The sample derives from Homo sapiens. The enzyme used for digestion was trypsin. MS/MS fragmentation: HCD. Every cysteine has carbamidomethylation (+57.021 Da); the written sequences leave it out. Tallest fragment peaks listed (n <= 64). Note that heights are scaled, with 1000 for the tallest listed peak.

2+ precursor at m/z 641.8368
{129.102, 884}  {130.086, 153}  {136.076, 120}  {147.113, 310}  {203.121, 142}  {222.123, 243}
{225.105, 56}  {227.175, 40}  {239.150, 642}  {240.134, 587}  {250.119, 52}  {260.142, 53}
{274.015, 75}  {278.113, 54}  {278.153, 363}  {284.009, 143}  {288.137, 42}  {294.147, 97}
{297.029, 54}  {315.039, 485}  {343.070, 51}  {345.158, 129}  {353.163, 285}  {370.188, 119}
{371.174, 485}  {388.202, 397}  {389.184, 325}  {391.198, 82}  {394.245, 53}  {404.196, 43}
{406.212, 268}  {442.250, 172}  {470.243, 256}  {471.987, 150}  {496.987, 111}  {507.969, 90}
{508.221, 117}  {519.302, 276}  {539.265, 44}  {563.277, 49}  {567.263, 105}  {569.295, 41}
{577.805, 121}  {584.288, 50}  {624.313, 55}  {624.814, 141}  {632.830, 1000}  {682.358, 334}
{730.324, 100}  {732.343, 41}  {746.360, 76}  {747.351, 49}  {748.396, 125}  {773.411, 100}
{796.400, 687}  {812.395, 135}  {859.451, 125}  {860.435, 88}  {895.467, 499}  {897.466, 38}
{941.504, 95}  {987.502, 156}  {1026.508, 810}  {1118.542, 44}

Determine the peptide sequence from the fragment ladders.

The precursor's neutral mass is 1281.659 Da, given m/z 641.8368 and charge 2+.

Beginning at water plus a proton (19.018), read the y ions from the C-terminus:
y1 147.113: +128.095 = K
y2 278.153: +131.040 = M
y3 406.212: +128.059 = Q
y5 682.358: +276.146 = perhaps L/I + Y (order unknown)
y6 796.400: +114.042 = N
y7 895.467: +99.067 = V
y8 1026.508: +131.041 = M
From the end of the y ladder to the whole peptide (MH+): 256.16 = perhaps K + Q (order unknown)

Result: [256.16 Da]MVN[276.146 Da]QMK, incomplete where a mass is shown.

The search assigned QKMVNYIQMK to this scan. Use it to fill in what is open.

The gap of 256.16 is QK, calculated 256.154.
The gap of 276.146 is YI, calculated 276.147.
Its calculated mass is 1281.657 Da, and the precursor gives 1281.659.

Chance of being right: 0.99
Fragment ions: {"129.10": "y1-H2O", "130.09": "y1-NH3", "136.08": "Imm-Y", "147.11": "y1", "239.15": "b2-H2O", "240.13": "b2-NH3", "250.12": "int NY-CO", "260.14": "y2-H2O", "278.11": "int NY", "278.15": "y2", "345.16": "int MVN", "370.19": "b3-H2O", "371.17": "b3-NH3", "388.20": "b3", "389.18": "y3-NH3", "391.20": "int NYI", "406.21": "y3", "470.24": "b4-NH3", "508.22": "int MVNY", "569.30": "y9-NH3²⁺", "577.81": "y9²⁺", "584.29": "b5-NH3", "632.83": "precursor-H2O²⁺", "682.36": "y5", "746.36": "b6-H2O", "747.35": "b6-NH3", "796.40": "y6", "859.45": "b7-H2O", "860.44": "b7-NH3", "895.47": "y7", "987.50": "b8-H2O", "1026.51": "y8", "1118.54": "b9-H2O"}